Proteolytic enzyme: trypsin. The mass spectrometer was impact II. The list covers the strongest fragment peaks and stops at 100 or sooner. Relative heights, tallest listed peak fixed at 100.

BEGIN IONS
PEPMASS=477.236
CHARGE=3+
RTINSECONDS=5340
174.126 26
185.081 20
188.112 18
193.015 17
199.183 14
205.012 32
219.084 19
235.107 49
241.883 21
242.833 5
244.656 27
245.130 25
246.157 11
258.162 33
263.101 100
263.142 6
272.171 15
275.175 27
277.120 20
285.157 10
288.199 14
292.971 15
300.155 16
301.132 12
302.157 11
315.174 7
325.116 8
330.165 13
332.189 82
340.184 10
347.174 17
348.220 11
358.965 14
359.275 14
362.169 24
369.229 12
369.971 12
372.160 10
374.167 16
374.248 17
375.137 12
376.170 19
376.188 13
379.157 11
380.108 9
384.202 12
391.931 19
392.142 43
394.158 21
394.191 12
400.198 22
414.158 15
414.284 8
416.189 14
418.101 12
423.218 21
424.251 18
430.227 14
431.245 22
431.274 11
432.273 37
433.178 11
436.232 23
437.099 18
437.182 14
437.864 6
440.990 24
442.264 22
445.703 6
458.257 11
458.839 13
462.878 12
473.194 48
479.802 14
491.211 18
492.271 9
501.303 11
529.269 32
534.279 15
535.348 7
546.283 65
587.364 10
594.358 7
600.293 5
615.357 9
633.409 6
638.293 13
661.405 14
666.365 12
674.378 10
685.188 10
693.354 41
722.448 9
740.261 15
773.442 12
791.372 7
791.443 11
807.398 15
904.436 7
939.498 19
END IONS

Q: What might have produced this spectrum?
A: DFEVFVFDVGQK
How sure: confident

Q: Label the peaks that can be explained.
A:
275.175  y2+
332.189  y3+
546.283  y5+
693.354  y6+
939.498  y8+
263.101  b2+
392.142  b3+
491.211  b4+
638.293  b5+
529.269  y5-NH3+
235.107  a2+
362.169  int(VFD)

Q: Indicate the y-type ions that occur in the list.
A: y2, y3, y5, y6 and y8.

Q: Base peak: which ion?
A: m/z 263.101 is b2+: the first 2 residues (DF), charge 1+.